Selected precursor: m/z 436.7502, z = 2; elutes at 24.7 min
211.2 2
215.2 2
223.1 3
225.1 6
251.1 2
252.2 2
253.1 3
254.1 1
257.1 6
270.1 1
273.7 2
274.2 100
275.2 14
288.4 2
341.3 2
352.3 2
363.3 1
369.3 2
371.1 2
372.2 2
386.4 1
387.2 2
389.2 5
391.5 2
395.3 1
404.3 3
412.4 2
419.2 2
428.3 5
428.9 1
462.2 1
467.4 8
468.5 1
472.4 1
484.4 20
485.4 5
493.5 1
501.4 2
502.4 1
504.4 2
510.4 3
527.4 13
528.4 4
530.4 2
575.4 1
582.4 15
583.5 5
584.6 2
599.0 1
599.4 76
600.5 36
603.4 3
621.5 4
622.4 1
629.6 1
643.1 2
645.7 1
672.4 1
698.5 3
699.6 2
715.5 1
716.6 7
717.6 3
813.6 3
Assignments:
274.2,y2
369.3,b3
389.2,y3
467.4,b4-NH3
468.5,b4-NH3 iso1
484.4,b4
485.4,b4 iso1
504.4,y4
582.4,b5-NH3
583.5,b5-NH3 iso1
599.4,b5
600.5,b5 iso1
603.4,y5
716.6,y6
717.6,y6 iso1
Ranking: {"RLVDDVR": "99%"}
Modifications: none; Monoisotopic mass: 871.4876 Da; Precursor mass error: -2.0 ppm; Explained intensity: 69%; Bond coverage: 5 of 6; Stretches of unproven order: V6-R7

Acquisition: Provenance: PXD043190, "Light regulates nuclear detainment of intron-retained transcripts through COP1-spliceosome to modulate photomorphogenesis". organism=Arabidopsis thaliana. The sample: genotype: DCS4 overexpression (Flag tag); treatment: immunoprecipitation bait DCS4 (Flag tag). Digested with trypsin. How were the spectra acquired? On Orbitrap Fusion, using HCD. Fragments were measured at unit resolution, so match them within 0.5 m/z.